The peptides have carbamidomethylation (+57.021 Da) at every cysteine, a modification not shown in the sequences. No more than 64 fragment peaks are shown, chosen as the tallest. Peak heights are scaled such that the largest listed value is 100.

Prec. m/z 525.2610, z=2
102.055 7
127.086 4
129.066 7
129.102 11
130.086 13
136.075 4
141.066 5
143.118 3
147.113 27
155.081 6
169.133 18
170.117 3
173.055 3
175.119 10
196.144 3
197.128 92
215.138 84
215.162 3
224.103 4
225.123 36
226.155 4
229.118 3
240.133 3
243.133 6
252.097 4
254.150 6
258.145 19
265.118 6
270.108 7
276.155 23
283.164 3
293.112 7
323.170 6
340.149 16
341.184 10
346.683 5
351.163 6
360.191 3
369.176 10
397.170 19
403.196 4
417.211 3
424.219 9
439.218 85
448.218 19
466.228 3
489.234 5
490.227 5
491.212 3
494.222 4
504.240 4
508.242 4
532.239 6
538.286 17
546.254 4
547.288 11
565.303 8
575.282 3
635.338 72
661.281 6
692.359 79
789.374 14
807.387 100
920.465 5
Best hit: ELDGPVYEK
Chance of being right: 0.99
Modifications: none
Monoisotopic mass: 1048.5077 Da
Precursor mass error: -0.2 ppm
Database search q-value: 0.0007
Order taken from the database: none
Annotation: {"102.055": "a1", "127.086": "int. GP-CO", "129.102": "y1-H2O", "130.086": "y1-NH3", "136.075": "immonium Y", "147.113": "y1", "155.081": "int. GP", "169.133": "int. PV-CO", "173.055": "int. DG", "197.128": "int. PV", "215.138": "a2", "225.123": "b2-H2O", "229.118": "int. LD", "243.133": "b2", "254.150": "int. GPV", "258.145": "y2-H2O", "265.118": "int. YE-CO", "270.108": "int. DGP", "276.155": "y2", "293.112": "int. YE", "340.149": "b3-H2O", "346.683": "y6(2+)", "360.191": "int. PVY", "369.176": "int. DGPV", "397.170": "b4-H2O", "417.211": "int. GPVY", "439.218": "y3", "489.234": "int. PVYE", "494.222": "b5-H2O", "538.286": "y4", "635.338": "y5", "692.359": "y6", "789.374": "y7-H2O", "807.387": "y7", "920.465": "y8"}

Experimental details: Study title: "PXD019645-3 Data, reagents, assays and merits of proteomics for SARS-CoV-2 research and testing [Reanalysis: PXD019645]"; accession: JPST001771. Sample details: material: cells. Proteolysis was carried out with trypsin. Data acquired on Orbitrap Fusion Lumos.